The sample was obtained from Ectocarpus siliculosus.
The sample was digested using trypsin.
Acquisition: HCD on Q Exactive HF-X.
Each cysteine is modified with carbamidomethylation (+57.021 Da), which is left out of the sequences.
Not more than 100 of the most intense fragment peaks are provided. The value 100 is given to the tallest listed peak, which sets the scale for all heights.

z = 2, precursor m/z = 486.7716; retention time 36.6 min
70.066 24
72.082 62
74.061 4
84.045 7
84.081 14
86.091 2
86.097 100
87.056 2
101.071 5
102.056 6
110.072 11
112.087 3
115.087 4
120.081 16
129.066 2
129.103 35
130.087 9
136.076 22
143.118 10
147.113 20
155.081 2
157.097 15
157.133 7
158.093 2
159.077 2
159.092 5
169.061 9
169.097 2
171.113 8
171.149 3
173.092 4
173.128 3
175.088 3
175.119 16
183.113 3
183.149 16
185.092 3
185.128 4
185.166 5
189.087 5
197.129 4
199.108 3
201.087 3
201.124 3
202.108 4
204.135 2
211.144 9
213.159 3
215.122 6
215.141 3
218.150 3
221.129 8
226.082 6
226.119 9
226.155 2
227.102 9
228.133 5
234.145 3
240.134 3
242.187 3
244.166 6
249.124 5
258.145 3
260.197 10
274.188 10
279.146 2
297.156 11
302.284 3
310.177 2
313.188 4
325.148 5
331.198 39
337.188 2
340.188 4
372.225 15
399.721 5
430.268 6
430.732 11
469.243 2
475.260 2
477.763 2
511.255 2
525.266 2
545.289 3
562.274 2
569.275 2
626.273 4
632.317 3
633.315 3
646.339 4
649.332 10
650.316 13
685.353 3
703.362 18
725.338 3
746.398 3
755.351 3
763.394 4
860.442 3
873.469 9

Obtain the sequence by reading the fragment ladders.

The precursor ion (m/z 486.7716, charge 2+) has a neutral mass of 971.529 Da.

y series, read from the C-terminus, beginning at water plus a proton (19.018):
y1 147.113: +128.095 = K
y2 234.145: +87.032 = S
y3 331.198: +97.053 = P
y4 430.268: +99.070 = V
y5 545.289: +115.021 = D
y6 646.339: +101.050 = T
y7 703.362: +57.023 = G
y9 873.469: +170.107 = a gap (could be A + V, or G + L/I, in either order)
From the final y ion to the whole peptide (MH+): 99.07 = V

So far the sequence reads V{170.107}GTDVPSK, with masses in place of the unread parts.

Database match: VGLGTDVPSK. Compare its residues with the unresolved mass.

GL accounts for the 170.107 gap (calc. 170.106).
Whole peptide: calculated 971.529 Da, measured 971.529.

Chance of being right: 99%
Interpreted peaks: imm P = 70.066, imm V = 72.082, imm T = 74.061, imm K-NH3 = 84.081, imm L/I = 86.097, a2+ = 129.103, y1-NH3+ = 130.087, int(GL-CO) = 143.118, y1+ = 147.113, b2+ = 157.097, int(GT) = 159.077, int(GL) = 171.113, int(PS) = 185.092, int(VP) = 197.129, int(GLG) = 228.133, y2+ = 234.145, a3+ = 242.187, y3-H2O+ = 313.188, y3+ = 331.198, y8-H2O++ = 399.721, y4+ = 430.268, p-H2O++ = 477.763, b6-H2O+ = 525.266, y5+ = 545.289, y6+ = 646.339, y7-H2O+ = 685.353, y7+ = 703.362, y9+ = 873.469